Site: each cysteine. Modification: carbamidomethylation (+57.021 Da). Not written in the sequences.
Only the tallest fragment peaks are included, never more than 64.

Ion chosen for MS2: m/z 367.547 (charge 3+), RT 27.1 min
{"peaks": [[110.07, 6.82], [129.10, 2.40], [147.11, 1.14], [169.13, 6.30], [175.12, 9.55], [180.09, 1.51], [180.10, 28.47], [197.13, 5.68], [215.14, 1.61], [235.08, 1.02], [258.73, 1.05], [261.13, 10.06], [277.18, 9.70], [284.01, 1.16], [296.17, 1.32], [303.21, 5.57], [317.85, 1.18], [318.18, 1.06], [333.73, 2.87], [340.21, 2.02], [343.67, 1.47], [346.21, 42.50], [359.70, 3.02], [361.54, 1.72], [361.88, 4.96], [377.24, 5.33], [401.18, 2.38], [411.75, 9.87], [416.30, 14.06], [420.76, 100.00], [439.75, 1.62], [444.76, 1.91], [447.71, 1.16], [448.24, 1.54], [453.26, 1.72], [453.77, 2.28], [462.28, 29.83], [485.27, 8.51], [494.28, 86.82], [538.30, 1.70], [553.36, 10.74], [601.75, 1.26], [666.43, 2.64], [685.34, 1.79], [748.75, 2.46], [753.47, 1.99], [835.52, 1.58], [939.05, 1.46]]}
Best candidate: LM[+15.9949]SSLHLKR
Certainty: 99%
Mods: oxidation on M2
Elemental formula: C47H85N15O13S
Calculated monoisotopic mass: 1099.6172 Da
Share of listed intensity explained: 82%
Protein's organism: Homo sapiens
Precursor neutral mass: 1099.619 Da
Order not fixed by the main ion series: none
Peak assignments:
ion	m/z
immonium H	110.07
y1+	175.12
b2-CH4SO+	197.13
internal M[+15.9949]S	235.08
b2+	261.13
y4++	277.18
y2+	303.21
y5++	333.73
prec-CH4SO+++	346.21
prec-H2O+++	361.54
y6++	377.24
y7-H2O++	411.75
y3+	416.30
y7++	420.76
y8-CH4SO++	462.28
y8-H2O++	485.27
y8++	494.28
y4+	553.36
b6+	685.34
y6+	753.47

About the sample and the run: Species of origin: Homo sapiens. The digesting enzyme was trypsin. The spectra were recorded with HCD fragmentation.